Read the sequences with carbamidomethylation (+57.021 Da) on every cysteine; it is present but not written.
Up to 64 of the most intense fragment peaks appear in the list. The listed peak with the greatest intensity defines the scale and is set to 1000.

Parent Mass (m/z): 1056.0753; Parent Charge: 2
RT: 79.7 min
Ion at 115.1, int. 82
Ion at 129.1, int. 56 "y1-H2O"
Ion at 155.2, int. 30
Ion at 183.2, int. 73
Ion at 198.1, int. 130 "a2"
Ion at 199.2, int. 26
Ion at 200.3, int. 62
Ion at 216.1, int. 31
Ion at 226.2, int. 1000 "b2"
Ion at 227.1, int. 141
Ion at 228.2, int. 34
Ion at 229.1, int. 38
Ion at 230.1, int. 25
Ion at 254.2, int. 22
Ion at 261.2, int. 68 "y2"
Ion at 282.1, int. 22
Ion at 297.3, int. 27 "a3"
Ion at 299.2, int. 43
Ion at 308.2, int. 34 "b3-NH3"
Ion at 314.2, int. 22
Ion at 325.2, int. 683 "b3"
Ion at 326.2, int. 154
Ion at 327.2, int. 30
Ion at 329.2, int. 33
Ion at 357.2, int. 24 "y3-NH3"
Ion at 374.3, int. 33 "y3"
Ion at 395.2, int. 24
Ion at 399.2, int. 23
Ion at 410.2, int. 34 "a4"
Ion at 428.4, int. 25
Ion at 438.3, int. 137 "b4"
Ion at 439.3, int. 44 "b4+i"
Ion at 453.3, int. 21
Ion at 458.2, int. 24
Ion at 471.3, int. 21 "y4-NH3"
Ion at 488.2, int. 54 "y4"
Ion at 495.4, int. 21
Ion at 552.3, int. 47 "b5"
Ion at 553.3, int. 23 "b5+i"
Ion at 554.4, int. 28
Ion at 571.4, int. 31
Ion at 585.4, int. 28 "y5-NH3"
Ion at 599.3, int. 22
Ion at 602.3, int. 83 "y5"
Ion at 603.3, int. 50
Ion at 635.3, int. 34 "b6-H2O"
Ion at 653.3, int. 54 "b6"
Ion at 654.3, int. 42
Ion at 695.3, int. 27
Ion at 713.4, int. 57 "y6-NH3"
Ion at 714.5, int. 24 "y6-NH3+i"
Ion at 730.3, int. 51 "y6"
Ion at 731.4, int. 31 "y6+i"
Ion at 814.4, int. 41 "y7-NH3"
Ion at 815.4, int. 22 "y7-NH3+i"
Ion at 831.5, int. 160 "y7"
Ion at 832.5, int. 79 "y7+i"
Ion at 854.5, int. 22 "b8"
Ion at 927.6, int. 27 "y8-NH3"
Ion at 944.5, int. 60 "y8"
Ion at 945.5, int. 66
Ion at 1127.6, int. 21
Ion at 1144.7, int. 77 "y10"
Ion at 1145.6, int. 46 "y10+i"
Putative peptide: [Delta:H(2)C(2)]-AQVINTNSLSLLTQNNLNK, probability 0.60; [Delta:H(2)C(2)]-AQVINTNSLSLITQNNINK, probability 0.25
These differ only by I and L, which have the same mass.
Precursor neutral mass: 2110.136 Da

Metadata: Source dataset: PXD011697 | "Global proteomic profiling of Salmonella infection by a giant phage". The sample: organism: Salmonella enterica serovar Typhimurium; material: cells; medium: M9CA medium with glucose. The proteins had been digested by trypsin. MS instrument: Orbitrap Fusion Lumos. The fragment scans are low resolution (about ±0.5 m/z).